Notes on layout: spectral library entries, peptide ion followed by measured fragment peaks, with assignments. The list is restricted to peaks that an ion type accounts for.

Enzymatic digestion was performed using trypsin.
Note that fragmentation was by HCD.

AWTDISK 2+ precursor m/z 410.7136
- 147.113 (rel. int. 199) y1+
- 159.092 (rel. int. 237) imm(W)
- 173.128 (rel. int. 17) internal IS-CO
- 189.087 (rel. int. 27) internal TD-CO
- 199.071 (rel. int. 22) internal TD-H2O
- 201.123 (rel. int. 121) internal IS
- 216.134 (rel. int. 142) y2-H2O+
- 217.082 (rel. int. 152) internal TD
- 217.118 (rel. int. 27) y2-NH3+
- 229.118 (rel. int. 24) internal DI
- 230.129 (rel. int. 608) a2+
- 234.145 (rel. int. 780) y2+
- 258.124 (rel. int. 299) b2+
- 312.153 (rel. int. 17) internal TDI-H2O
- 316.150 (rel. int. 21) internal DIS
- 329.220 (rel. int. 28) y3-H2O+
- 330.164 (rel. int. 105) internal TDI
- 347.228 (rel. int. 404) y3+
- 366.680 (rel. int. 111) y6-NH3++
- 385.151 (rel. int. 21) internal WTD-H2O
- 403.162 (rel. int. 49) internal WTD
- 417.198 (rel. int. 81) internal TDIS
- 462.255 (rel. int. 177) y4+
- 545.292 (rel. int. 65) y5-H2O+
- 563.303 (rel. int. 999) y5+
- 749.385 (rel. int. 130) y6+
Conf.: 99%